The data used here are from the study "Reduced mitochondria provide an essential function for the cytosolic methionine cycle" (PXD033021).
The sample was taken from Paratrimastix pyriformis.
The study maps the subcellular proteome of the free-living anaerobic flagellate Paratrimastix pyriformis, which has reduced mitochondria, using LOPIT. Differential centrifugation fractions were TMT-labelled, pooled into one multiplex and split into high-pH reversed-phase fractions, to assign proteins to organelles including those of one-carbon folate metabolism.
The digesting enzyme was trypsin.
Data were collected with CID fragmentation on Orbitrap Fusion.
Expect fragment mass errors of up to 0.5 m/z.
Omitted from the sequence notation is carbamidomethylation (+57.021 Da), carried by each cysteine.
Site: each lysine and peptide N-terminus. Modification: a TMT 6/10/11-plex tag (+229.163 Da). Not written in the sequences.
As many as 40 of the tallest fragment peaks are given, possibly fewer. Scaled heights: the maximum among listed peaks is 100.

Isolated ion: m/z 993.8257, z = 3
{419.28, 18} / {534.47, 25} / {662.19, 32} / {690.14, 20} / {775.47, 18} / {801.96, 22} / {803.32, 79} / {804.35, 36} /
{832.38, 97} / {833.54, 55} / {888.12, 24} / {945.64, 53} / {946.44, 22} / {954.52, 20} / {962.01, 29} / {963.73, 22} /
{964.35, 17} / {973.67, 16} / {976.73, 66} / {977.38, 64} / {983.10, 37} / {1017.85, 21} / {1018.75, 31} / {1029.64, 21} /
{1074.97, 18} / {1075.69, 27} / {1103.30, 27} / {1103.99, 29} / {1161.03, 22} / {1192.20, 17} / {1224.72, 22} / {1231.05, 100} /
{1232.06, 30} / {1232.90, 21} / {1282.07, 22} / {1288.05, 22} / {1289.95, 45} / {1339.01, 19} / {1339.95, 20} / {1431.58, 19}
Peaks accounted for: 534.47 = y4; 662.19 = y5 +Q; 832.38 = y7 +GL; 945.64 = y8 +L; 976.73 = y17^2; 690.14 = b4; 803.32 = b5 +L; 801.96 = b12^2; 1017.85 = b16^2; 1074.97 = b17^2 +L; 1103.30 = b18^2 +G; 1339.01 = b22^2; 775.47 = y6 or y14^2; 888.12 = b14^2 or y16-NH3^2; 804.35 = b5 M+1; 833.54 = y7 M+1
First choice: DNACLPQCLEATGDFLLGLQMVER
Match probability: 0.90
Other candidates: none
Modifications: only the fixed ones | Calculated mass: 2978.4503 Da | Matched intensity: 47% | Order not fixed by the main ion series: D1-C4, P6-Q7, C8-T12, G13-L16, M21-V22, E23-R24